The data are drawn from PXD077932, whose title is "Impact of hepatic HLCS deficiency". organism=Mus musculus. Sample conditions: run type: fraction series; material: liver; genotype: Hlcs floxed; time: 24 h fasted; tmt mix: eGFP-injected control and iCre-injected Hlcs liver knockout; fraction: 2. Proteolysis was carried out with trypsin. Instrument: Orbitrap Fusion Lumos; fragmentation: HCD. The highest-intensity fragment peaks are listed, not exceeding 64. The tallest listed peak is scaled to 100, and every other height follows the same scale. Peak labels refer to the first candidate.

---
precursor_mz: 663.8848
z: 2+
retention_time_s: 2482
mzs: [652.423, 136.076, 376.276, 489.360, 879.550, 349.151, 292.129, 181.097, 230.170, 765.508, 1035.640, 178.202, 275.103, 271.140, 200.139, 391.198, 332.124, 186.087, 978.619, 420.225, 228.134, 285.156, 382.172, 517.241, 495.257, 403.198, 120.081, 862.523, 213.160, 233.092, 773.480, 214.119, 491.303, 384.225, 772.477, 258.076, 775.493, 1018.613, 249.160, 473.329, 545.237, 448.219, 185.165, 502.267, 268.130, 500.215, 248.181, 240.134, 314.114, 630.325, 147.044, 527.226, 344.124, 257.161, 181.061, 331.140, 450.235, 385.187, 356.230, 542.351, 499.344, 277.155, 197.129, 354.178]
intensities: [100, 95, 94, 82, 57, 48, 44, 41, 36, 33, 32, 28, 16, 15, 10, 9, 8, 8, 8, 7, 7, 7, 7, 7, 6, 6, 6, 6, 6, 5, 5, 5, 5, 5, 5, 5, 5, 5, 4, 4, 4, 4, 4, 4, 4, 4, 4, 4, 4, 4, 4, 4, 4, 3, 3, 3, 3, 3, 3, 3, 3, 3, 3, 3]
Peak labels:
- immonium Y, 136.076
- QG internal, 186.087
- NL-CO internal, 200.139
- VN internal, 214.119
- NL internal, 228.134
- tag ion, 230.170
- LY-CO internal, 249.160
- GVN internal, 271.140
- b2-NH3, 275.103
- LY internal, 277.155
- QGV internal, 285.156
- b2, 292.129
- b3-H2O, 331.140
- b3-NH3, 332.124
- b3, 349.151
- y1, 376.276
- GVNL internal, 384.225
- NLY internal, 391.198
- a4, 420.225
- b4, 448.219
- y2, 489.360
- b5-NH3, 545.237
- y3, 652.423
- y4, 765.508
- y5-NH3, 862.523
- y5, 879.550
- y6, 978.619
- y7-NH3, 1018.613
- y7, 1035.640
Match: YQGVNLYIK(tmt) (prob. 0.99)
Modifications: a TMT 6/10/11-plex tag on K9; Precursor mass error: +0.3 ppm; Source protein: Polyadenylate-binding protein (Pabpc4, Q6PHQ9); Taxon: Mus musculus; Neutral mass: 1325.755 Da